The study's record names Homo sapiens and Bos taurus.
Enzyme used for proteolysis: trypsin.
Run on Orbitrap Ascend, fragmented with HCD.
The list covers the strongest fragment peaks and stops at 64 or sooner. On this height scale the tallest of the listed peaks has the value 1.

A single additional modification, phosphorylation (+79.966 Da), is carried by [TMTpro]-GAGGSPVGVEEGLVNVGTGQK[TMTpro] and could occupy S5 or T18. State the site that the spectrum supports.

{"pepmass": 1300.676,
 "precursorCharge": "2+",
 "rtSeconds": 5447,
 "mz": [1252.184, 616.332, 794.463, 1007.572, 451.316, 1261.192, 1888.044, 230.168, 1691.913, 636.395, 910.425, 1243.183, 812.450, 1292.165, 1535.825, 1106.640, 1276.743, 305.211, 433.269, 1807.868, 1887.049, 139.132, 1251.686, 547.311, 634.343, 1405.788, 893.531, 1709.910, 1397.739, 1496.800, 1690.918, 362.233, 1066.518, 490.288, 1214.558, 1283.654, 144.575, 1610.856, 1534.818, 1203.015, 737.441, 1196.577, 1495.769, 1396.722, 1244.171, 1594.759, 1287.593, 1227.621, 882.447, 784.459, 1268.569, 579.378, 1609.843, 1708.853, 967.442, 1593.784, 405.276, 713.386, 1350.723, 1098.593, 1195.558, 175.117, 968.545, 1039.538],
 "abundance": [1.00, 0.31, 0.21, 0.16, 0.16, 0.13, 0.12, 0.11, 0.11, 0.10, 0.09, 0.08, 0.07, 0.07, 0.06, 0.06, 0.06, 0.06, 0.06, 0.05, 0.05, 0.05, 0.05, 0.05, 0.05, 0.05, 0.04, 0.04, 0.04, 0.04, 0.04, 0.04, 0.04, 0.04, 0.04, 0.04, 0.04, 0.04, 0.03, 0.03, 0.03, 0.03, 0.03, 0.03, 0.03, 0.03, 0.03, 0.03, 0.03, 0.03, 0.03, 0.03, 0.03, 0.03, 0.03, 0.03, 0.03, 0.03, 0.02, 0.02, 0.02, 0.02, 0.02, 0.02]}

y5 at 794.463, b7 at 910.425 and y7 at 1007.572: consistent with S5, not with T18. The modified residue is S5: [TMTpro]-GAGGS[Phospho]PVGVEEGLVNVGTGQK[TMTpro].

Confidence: 99%
Marked peaks:
451.32,y1
579.38,y2
636.40,y3
737.44,y4
794.46,y5
893.53,y6
1007.57,y7
1106.64,y8
1276.74,y10
1405.79,y11
1534.82,y12
1690.92,y14
1887.05,y16
362.23,b1
433.27,b2
490.29,b3
547.31,b4
910.43,b7
967.44,b8
1066.52,b9
1195.56,b10
1593.78,b14
616.33,b5-H3PO4
713.39,b6-H3PO4
812.45,b7-H3PO4
968.55,b9-H3PO4
1283.65,b12-H3PO4
1396.72,b13-H3PO4
1609.84,b15-H3PO4
405.28,a2
1251.69,parent-H3PO4 2+
1292.17,parent-NH3 2+
305.21,whole tag
1535.83,y12 13C
1610.86,b15-H3PO4 13C
1888.04,y16 13C